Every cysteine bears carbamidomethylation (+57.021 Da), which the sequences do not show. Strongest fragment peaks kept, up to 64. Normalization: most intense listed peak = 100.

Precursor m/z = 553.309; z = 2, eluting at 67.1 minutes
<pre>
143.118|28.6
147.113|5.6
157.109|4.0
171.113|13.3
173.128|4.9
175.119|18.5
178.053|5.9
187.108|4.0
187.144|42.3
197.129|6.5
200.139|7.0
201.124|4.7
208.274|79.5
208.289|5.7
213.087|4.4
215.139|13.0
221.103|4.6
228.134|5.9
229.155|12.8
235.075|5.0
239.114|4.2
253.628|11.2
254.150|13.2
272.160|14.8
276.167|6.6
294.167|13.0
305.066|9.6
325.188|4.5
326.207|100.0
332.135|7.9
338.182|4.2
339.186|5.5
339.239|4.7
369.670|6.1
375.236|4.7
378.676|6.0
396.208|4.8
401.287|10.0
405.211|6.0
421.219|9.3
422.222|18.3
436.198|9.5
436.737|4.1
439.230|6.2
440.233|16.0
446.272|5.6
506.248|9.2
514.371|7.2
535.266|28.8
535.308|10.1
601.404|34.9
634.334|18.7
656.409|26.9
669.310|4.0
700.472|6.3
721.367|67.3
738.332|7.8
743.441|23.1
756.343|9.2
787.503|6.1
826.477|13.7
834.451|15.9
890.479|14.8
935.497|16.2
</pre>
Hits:
1. GITLSVVTCR (prob. 99%)
Mods: only the fixed ones | Monoisotopic mass: 1104.5961 Da | Explained intensity: 28% | Bonds covered: 7 of 9 | From protein: WAP, Kazal, immunoglobulin, Kunitz and NTR domain-containing protein 2 (Wfikkn2, Q7TQN3) | Precursor neutral mass: 1104.603 Da | Order taken from the database: G1-I2, T8-C9
Assigned peaks: 721.367 y6, 535.266 y4, 143.118 a2, 634.334 y5, 175.119 y1, 935.497 y8, 834.451 y7, 272.160 b3, 171.113 b2, 254.150 b3-H2O, 436.198 y3, 157.109 y1-H2O

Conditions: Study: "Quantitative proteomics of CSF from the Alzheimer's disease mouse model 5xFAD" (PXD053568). Sample: Mus musculus. The study tests how amyloid pathology in the 5xFAD Alzheimer's disease mouse model changes the cerebrospinal fluid proteome, using an improved CSF collection method. CSF from 7-month-old 5xFAD mice and wild-type littermates (n = 5 each) was analysed by label-free LC-MS/MS with both data-dependent and data-independent acquisition. Peptides were produced with trypsin as the protease. Fragment spectra were generated by HCD and measured on Q Exactive HF.